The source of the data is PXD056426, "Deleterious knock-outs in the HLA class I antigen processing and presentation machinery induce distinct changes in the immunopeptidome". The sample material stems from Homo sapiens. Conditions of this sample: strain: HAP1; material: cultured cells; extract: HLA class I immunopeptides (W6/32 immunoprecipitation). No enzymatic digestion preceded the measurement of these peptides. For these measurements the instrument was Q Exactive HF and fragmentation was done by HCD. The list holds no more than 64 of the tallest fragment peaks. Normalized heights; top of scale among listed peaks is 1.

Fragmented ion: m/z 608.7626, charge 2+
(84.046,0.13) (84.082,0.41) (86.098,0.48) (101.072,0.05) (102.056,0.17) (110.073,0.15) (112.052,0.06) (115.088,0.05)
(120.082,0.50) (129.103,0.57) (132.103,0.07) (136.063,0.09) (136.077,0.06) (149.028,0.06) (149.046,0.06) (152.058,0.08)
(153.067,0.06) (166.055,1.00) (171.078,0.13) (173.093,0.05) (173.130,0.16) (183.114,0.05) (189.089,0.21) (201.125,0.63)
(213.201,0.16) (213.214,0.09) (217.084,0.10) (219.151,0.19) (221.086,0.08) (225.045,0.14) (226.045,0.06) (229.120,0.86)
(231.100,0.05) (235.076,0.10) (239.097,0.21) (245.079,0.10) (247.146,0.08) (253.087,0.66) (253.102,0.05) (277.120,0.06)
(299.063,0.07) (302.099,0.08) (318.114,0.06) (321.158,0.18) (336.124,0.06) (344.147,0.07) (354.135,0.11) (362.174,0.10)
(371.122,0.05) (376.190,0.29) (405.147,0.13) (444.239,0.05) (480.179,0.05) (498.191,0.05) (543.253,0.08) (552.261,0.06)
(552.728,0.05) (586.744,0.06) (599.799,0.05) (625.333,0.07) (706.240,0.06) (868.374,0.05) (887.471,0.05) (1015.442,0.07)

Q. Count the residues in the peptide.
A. It contains 11 residues.

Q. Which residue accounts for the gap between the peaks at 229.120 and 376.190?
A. The two peaks differ by 147.070; this matches phenylalanine (F), residue mass 147.068.

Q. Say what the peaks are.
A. y1 +M(ox) at 166.055; y2 +S at 253.087; y3 +T at 354.135; y5 +GS at 498.191; b2 +VE at 229.120; b3 +F at 376.190; y2-CH4SO at 189.089; y2-H2O at 235.076; y3-H2O at 336.124; y5-H2O at 480.179; a2 at 201.125; DE-CO internal at 217.084; FV-CO internal at 219.151; DE internal at 245.079; FV internal at 247.146; EF internal at 277.120; DEG internal at 302.099; VDE internal at 344.147; FVD internal at 362.174; imm E-H2O at 84.046; imm E at 102.056; imm F at 120.082

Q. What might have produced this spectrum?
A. VEFVDEGSTSM(ox) - 0.99